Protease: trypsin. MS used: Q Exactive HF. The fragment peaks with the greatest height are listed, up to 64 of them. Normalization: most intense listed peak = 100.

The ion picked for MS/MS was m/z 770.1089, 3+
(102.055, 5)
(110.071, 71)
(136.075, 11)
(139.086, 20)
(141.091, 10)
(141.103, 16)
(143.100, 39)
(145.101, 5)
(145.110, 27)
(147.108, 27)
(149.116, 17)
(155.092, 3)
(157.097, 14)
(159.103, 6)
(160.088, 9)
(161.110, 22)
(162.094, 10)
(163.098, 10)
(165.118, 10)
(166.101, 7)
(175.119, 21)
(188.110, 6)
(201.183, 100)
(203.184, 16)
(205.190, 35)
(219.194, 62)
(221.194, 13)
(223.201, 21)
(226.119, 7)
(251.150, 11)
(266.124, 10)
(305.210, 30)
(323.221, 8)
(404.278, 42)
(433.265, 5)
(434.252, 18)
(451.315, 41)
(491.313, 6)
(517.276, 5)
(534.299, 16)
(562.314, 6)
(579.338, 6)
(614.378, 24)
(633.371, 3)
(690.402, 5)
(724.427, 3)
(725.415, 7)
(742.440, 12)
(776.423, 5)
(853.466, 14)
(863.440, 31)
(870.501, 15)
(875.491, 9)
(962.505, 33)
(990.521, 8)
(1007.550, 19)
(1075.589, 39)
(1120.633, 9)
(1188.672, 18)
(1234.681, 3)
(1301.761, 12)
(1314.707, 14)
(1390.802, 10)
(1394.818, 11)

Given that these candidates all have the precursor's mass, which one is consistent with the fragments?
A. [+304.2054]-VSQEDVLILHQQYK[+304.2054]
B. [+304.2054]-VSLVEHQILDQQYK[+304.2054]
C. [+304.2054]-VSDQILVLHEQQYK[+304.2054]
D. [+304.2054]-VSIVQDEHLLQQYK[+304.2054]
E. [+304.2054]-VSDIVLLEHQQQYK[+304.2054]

A
Compare the matched b and y ions: 13 for A, 6 for B, 6 for C, 7 for D and 6 for E.

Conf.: confident
Marked peaks:
102.055 → imm. E
110.071 → imm. H
136.075 → imm. Y
305.210 → tag ion
404.278 → b1
451.315 → y1
491.313 → b2
614.378 → y2
724.427 → y3-18
725.415 → y3-17
742.440 → y3
853.466 → y4-17
863.440 → b5
870.501 → y4
962.505 → b6
990.521 → y5-17
1007.550 → y5
1075.589 → b7
1120.633 → y6
1188.672 → b8
1301.761 → b9
Apparently also in the isolation window: [+304.2054]-EAGK[+304.2054]PQVDEIVPVYR/3 at m/z 770.11, with y1 175.119, y4 534.299, b3 562.314, y5 633.371, y7 875.491, y11 1314.707